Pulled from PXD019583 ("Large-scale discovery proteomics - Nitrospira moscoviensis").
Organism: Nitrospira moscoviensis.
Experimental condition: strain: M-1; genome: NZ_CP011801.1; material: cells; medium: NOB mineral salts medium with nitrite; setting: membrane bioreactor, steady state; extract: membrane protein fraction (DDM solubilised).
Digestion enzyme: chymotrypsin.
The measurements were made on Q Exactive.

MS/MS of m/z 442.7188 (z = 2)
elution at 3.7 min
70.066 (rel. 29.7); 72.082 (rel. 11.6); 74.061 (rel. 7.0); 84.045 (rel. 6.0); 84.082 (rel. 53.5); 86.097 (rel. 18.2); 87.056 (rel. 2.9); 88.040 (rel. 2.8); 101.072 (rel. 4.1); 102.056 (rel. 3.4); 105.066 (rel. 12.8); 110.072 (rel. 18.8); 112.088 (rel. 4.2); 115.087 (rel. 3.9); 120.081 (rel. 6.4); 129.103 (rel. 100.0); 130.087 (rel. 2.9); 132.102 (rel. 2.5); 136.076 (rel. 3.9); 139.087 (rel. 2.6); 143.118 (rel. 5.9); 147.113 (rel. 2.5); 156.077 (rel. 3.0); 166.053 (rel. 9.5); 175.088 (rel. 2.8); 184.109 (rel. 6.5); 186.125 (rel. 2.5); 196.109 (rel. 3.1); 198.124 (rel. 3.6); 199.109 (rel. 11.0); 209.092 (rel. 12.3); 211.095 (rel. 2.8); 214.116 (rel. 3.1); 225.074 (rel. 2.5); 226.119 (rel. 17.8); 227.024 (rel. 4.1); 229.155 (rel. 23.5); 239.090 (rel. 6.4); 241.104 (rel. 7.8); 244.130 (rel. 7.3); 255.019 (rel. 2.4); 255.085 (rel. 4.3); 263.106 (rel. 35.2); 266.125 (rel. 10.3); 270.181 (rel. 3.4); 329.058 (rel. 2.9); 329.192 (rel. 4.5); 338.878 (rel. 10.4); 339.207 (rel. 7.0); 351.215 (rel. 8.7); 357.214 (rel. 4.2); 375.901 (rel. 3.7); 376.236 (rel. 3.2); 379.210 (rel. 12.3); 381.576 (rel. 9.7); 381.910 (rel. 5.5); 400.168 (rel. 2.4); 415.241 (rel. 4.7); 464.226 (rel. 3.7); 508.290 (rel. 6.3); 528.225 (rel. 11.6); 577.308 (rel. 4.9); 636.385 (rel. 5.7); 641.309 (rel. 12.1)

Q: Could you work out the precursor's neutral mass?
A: From (m/z − 1.00728) × 2 we get 883.423 Da.

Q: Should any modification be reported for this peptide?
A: Yes (oxidation on M8).

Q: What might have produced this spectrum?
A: DKLGAHPM(+15.99)
How sure: firm

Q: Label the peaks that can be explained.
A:
- immonium K-NH3, 84.082
- y2, 263.106
- immonium P, 70.066
- immonium H, 110.072
- immonium L/I, 86.097
- b2-H2O, 226.119
- int(LGAH), 379.210
- y6, 641.309
- y5, 528.225
- b4-NH3^2, 199.109
- int(GAH), 266.125
- y1, 166.053
- b2, 244.130
- b3-H2O, 339.207
- y6-CH4SO, 577.308
- b3, 357.214
- y5-CH4SO, 464.226
- y1-CH4SO, 102.056
- a1, 88.040
- y3, 400.168